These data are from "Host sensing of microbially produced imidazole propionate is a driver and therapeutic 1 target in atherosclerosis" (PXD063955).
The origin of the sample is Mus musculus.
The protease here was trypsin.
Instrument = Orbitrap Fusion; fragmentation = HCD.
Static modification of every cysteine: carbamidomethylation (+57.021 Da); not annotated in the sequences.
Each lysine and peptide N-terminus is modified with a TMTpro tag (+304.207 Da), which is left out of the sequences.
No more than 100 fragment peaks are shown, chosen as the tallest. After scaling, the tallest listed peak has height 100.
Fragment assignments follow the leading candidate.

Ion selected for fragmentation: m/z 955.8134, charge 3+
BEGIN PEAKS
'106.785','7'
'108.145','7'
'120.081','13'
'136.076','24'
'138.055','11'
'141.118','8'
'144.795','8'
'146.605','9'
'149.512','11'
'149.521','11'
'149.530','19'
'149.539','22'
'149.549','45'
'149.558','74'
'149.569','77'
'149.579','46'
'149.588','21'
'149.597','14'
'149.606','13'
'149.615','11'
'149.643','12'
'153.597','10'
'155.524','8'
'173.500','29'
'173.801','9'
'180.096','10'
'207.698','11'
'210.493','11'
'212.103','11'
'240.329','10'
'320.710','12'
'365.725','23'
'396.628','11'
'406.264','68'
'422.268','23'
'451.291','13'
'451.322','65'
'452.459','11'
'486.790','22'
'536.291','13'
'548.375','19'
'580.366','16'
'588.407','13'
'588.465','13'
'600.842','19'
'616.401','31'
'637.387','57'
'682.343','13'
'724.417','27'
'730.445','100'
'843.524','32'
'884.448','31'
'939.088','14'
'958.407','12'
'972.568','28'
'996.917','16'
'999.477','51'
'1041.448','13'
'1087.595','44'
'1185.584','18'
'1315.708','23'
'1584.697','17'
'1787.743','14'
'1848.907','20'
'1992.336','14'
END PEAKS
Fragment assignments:
| m/z | ion |
|---|---|
| 120.081 | imm. F |
| 406.264 | b_1 |
| 451.322 | y_1 |
| 580.366 | y_2 |
| 588.407 | a_3 |
| 616.401 | b_3 |
| 637.387 | y_3 |
| 682.343 | int PLNLED |
| 724.417 | y_4 |
| 730.445 | b_4 |
| 843.524 | b_5 |
| 884.448 | y_5 |
| 972.568 | b_6 |
| 999.477 | y_6 |
| 1087.595 | b_7 |
| 1185.584 | y_8 |
| 1315.708 | b_9 |
Likeliest peptide: TPLNLEDLDMFSSVDCSGEK - 0.99
Modified residues: only the fixed ones | Share of listed intensity explained: 42% | Bonds covered: 14 of 19 | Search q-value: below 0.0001 | Source protein: Synergin gamma (Synrg, Q5SV85) | Location: 604-623 | Measured neutral mass: 2864.418 Da | Residues whose order the peaks leave open: P2-L3, L8-D9, M10-S12, S13-V14